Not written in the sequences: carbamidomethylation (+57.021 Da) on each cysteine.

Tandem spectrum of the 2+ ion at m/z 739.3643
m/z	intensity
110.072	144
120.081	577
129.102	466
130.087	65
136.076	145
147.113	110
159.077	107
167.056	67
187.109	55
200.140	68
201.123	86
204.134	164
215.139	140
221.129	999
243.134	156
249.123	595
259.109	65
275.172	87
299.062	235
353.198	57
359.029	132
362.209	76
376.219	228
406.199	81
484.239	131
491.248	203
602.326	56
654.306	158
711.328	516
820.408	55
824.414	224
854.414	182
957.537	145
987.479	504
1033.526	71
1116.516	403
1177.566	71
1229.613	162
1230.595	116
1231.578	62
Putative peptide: no reliable match

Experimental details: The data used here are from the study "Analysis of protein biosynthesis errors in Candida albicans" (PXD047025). Biological source: Candida albicans. Experimental condition: strain: T0; genotype: wild type; material: cells; medium: YPD; time: exponential phase (OD 1.0-1.5). Enzyme used for proteolysis: trypsin. The mass spectrometer used for acquisition was Q Exactive.